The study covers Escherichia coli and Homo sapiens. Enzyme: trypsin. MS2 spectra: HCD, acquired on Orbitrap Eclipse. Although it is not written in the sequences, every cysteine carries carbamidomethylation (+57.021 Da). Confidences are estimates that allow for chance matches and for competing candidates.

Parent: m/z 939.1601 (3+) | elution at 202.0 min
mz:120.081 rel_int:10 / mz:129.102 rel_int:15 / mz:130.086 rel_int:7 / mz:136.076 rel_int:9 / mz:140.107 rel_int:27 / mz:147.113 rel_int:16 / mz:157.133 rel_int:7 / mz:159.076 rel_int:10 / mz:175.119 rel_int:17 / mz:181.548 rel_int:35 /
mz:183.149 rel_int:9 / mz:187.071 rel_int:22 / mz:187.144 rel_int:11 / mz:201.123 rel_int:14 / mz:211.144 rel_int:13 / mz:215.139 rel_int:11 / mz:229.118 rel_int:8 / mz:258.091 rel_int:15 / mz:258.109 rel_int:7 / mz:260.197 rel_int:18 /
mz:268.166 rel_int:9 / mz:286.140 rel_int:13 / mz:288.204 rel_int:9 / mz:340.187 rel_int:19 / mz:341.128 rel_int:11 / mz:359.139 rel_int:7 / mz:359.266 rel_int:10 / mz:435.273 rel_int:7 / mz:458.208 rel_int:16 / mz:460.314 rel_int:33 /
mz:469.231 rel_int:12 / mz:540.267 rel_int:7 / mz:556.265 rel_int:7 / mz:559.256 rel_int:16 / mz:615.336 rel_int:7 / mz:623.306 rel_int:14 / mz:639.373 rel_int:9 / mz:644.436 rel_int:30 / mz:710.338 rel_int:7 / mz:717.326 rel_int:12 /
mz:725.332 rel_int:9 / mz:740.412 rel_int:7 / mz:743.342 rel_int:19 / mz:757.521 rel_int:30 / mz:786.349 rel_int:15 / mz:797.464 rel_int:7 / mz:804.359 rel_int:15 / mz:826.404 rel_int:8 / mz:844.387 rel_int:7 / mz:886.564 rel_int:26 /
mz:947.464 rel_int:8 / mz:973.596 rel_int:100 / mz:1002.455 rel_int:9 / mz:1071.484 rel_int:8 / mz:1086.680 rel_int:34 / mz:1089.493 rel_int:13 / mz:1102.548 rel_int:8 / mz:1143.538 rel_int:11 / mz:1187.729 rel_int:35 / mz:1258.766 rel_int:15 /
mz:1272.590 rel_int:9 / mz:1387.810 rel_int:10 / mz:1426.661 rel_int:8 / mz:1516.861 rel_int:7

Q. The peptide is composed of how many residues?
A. The peptide is 26 residues long.

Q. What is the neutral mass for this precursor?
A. M = (m/z − 1.00728) × 3 = 2814.458 Da.

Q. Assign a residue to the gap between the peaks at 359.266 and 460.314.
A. Taking the difference yields 101.048, in agreement with threonine (T), residue mass 101.048.

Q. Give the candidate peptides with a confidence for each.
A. GEVPCTVTSASPLEEATLSELK(+56.03)TVLK (prob. 90%)

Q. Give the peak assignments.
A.
| m/z | ion |
|---|---|
| 129.102 | y1-H2O |
| 130.086 | y1-NH3 |
| 147.113 | y1 |
| 159.076 | a2 |
| 183.149 | PL-CO internal |
| 187.071 | b2 |
| 187.144 | TL-CO internal |
| 201.123 | TV internal |
| 211.144 | PL internal |
| 215.139 | TL internal |
| 229.118 | EV internal |
| 258.091 | PC internal |
| 260.197 | y2 |
| 286.140 | b3 |
| 340.187 | PLE internal |
| 341.128 | PCT-H2O internal |
| 359.139 | PCT internal |
| 359.266 | y3 |
| 435.273 | y7-NH3^2 |
| 458.208 | VPCT internal |
| 460.314 | y4 |
| 469.231 | PLEE internal |
| 540.267 | PLEEA internal |
| 559.256 | PCTVT internal |
| 644.436 | y5 |
| 725.332 | b7-H2O |
| 743.342 | b7 |
| 757.521 | y6 |
| 844.387 | b8 |
| 886.564 | y7 |
| 973.596 | y8 |
| 1002.455 | b10 |
| 1071.484 | b11-H2O |
| 1086.680 | y9 |
| 1089.493 | b11 |
| 1187.729 | y10 |
| 1258.766 | y11 |
| 1387.810 | y12 |
| 1516.861 | y13 |

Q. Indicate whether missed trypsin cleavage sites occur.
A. None present.

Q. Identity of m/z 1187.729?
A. You are looking at y10 at m/z 1187.729, which corresponds to the last 10 residues (TLSELKTVLK), charge 1+.